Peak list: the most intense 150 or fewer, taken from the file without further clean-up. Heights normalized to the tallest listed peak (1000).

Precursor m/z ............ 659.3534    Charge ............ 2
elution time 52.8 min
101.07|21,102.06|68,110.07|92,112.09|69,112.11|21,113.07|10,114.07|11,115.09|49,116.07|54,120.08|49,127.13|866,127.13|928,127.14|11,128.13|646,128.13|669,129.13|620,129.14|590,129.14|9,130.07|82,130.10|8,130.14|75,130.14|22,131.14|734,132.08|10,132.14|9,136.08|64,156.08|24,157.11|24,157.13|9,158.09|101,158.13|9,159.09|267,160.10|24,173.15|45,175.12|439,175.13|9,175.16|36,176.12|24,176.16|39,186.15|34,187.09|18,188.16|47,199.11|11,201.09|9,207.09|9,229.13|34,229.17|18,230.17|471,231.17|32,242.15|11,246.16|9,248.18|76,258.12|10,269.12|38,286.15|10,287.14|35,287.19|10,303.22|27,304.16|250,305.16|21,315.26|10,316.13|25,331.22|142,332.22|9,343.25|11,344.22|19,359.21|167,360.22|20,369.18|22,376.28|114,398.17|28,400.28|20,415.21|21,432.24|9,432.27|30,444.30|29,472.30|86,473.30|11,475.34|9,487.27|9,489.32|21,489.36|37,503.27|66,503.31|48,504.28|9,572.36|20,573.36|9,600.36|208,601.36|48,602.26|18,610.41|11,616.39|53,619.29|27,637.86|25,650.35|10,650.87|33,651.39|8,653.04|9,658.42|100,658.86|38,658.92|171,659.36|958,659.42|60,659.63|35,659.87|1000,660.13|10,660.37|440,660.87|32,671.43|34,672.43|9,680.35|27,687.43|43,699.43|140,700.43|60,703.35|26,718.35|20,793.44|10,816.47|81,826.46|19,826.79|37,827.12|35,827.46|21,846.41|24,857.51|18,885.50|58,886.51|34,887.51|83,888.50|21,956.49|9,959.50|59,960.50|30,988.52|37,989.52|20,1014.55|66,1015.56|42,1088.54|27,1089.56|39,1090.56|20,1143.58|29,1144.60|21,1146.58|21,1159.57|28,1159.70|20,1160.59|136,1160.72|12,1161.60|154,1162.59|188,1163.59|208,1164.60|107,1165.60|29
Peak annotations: 101.07: Imm-Q, 102.06: Imm-E, 112.09: Imm-R-NH3, 127.13: reporter ion, 127.13: reporter ion, 127.14: reporter ion, 128.13: reporter ion, 128.13: reporter ion, 129.13: reporter ion, 129.14: reporter ion, 129.14: reporter ion, 130.14: reporter ion, 130.14: reporter ion, 131.14: reporter ion, 132.14: reporter ion M+1, 157.11: y1-H2O, 158.09: y1-NH3, 159.09: Imm-W, 160.10: Imm-W M+1, 175.12: y1, 176.12: y1 M+1, 230.17: whole tag, 231.17: whole tag M+1, 286.15: y2-H2O, 287.14: y2-NH3, 304.16: y2, 305.16: y2 M+1, 331.22: a1, 332.22: a1 M+1, 359.21: b1, 360.22: b1 M+1, 444.30: a2, 472.30: b2, 473.30: b2 M+1, 572.36: a3, 600.36: b3, 601.36: b3 M+1, 602.26: y4-NH3, 619.29: y4, 650.35: prec-H2O++, 659.36: prec++, 671.43: a4, 672.43: a4 M+1, 699.43: b4, 700.43: b4 M+1, 718.35: y5, 846.41: y6, 857.51: a5, 885.50: b5, 886.51: b5 M+1, 959.50: y7, 960.50: y7 M+1, 1014.55: b6, 1015.56: b6 M+1, 1143.58: b7
Putative peptide: [+229.1629]-ELQVWEER, probability 99%
Mods: a TMT 6/10/11-plex tag on the N-terminus | Chemical formula: C56[13C]4H93N14[15N]O18 | Precursor error: -0.4 ppm | Intensity explained: 65% | Species: Oreochromis niloticus | Measured neutral mass: 1316.692 Da

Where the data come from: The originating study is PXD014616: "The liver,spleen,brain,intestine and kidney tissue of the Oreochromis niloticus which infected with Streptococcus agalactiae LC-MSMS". Taxon: Oreochromis niloticus niloticus. Sample details: fraction: 5. The digest was prepared with trypsin. Instrument used: Q Exactive. Fragmentation used: HCD.